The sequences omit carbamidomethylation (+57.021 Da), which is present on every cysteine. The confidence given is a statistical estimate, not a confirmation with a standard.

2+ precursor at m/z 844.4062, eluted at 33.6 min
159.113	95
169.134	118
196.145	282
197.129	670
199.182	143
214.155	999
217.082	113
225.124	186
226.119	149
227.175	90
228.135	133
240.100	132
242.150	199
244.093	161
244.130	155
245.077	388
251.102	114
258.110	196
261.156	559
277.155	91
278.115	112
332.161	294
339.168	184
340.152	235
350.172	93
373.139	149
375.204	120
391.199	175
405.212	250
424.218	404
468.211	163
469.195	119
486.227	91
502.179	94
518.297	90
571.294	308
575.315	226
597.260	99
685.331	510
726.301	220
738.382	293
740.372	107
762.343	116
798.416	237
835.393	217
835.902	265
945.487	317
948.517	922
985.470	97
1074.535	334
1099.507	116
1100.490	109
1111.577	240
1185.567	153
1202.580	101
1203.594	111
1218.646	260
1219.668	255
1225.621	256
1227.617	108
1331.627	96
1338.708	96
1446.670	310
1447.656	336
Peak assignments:
- 261.16: y2 +NK
- 424.22: y3 +Y
- 571.29: y4 +F
- 685.33: y5 +N
- 798.42: y6 +L
- 945.49: y7 +F
- 1074.54: y8 +E
- 1202.58: y9 +Q
- 1331.63: y10 +E
- 1446.67: y11 +D
- 242.15: b2 +QI
- 486.23: b4 +DE
- 244.13: y2-NH3
- 391.20: y6-NH3^2+
- 1185.57: y9-NH3
- 225.12: b2-NH3
- 339.17: b3-H2O
- 340.15: b3-NH3
- 468.21: b4-H2O
- 469.20: b4-NH3
- 597.26: b5-NH3
- 726.30: b6-NH3
- 985.47: b8-H2O
- 1099.51: b9-H2O
- 1100.49: b9-NH3
- 214.16: a2
- 835.39: p-H2O^2+
- 835.90: p-NH3^2+
- 217.08: int DE-CO
- 228.14: int LN
- 240.10: int EQ-H2O
- 245.08: int DE
- 258.11: int EQ
- 278.12: int YN
- 373.14: int DEQ
- 375.20: int FLN
- 502.18: int DEQE
- 1203.59: y9 isotope
ID: QIDEQEFLNFYNK (almost certain)
Modified residues: none; Molecular formula: C77H110N18O25; Theoretical neutral mass: 1686.7890 Da; Matched intensity: 59%; Backbone bonds with an ion: 10 of 12; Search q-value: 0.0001; Neutral mass: 1686.798 Da; Order not shown by the fragments: Q1-I2, N12-K13

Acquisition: Experimental condition: organism: Plasmodium falciparum; strain: NF54; extract: streptavidin pull-down of biotinylated proteins; method: nanoLC-MS/MS Orbitrap Exploris 480 DDA positive mode. Protease used: trypsin. Which fragmentation method? HCD.